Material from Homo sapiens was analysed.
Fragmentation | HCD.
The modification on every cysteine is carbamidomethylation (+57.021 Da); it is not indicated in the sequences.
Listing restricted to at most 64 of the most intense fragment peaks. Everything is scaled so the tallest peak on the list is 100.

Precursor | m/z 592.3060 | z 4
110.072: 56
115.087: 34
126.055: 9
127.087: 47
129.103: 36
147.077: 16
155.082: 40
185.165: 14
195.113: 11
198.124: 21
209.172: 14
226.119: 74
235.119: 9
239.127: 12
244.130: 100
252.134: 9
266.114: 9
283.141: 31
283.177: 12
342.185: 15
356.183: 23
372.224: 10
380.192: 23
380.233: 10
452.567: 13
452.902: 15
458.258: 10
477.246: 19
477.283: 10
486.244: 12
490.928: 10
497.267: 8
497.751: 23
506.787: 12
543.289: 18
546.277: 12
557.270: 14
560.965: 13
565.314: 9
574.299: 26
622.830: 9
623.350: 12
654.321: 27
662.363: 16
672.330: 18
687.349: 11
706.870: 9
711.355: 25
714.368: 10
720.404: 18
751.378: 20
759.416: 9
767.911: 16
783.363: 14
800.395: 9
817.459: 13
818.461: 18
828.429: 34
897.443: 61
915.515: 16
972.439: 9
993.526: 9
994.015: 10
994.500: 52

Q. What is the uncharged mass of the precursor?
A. From (m/z − 1.00728) × 4 we get 2365.195 Da.

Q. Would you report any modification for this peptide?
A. No, none.

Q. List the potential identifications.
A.
#1 PQGPPPHPGKPQGPPPQEGNKPQ 99%

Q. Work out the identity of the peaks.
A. imm H 110.07, GP-CO internal 127.09, y1 147.08, GP internal 155.08, PP internal 195.11, a2 198.12, b2 226.12, PH internal 235.12, y2 244.13, GPP internal 252.13, b3-NH3 266.11, b3 283.14, PGK internal 283.18, b7^2 356.18, y3 372.22, b4 380.19, b5 477.25, PPHPG internal 486.24, b10^2 497.27, y9^2 497.75, y5 543.29, y10^2 546.28, b6-NH3 557.27, PGKPQG internal 565.31, b6 574.30, y6-H2O 654.32, y6 672.33, y13^2 687.35, b7 711.36, y21^3 714.37, y7-NH3 783.36, y7 800.40, y16^2 828.43, y8 897.44, b10 993.53, y19^2 994.02, y9 994.50

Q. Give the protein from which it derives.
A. Basic salivary proline-rich protein 3 (PRB3, Q04118), residues 278 to 300.

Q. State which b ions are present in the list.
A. b2, b3, b4, b5, b6, b7 and b10.